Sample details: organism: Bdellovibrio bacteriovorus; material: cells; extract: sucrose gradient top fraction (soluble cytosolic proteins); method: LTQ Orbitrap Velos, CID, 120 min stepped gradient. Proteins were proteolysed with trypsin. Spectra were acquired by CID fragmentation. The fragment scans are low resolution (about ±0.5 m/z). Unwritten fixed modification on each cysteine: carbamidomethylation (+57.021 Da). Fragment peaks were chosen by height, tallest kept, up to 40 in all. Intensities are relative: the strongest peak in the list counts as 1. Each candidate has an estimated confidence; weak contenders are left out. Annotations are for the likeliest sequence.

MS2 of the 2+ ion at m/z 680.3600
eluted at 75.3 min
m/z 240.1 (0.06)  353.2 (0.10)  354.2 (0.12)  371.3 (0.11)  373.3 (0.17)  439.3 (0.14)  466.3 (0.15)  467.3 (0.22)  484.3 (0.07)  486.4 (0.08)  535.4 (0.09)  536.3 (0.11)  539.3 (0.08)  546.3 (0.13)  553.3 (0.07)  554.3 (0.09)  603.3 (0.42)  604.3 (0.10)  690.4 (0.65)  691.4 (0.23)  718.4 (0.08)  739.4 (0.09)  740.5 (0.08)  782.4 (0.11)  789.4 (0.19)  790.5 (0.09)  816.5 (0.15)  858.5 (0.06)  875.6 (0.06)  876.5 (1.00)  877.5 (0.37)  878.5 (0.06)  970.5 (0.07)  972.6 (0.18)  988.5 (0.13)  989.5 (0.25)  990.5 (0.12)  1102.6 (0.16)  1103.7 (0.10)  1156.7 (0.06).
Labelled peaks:
240.1 b2-H2O
353.2 b3-H2O
354.2 b3-NH3
371.3 b3
466.3 b4-H2O
467.3 b4-NH3
484.3 b4
486.4 y11-H2O++
546.3 y6
553.3 b5-H2O
554.3 b5-NH3
603.3 y7
604.3 y7 isotope
690.4 y8
691.4 y8 isotope
739.4 b7-H2O
789.4 y9
790.5 y9 isotope
858.5 y10-H2O
876.5 y10
877.5 y10 isotope
972.6 y11-NH3
989.5 y11
990.5 y11 isotope
1102.6 y12
1103.7 y12 isotope
1156.7 b12
Shortlist:
1. QELISVSGPTGSGK (99%)
Mods: none | Precursor mass error: +0.9 ppm | Matched intensity: 80% | Backbone bonds with an ion: 8 of 13 | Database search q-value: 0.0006 | From protein: tRNA 2-selenouridine synthase (selU, Q6MK43) | Location: 144-157 | Species: Bdellovibrio bacteriovorus | Measured neutral mass: 1358.705 Da | Order not shown by the fragments: Q1-E2, P9-S12, G13-K14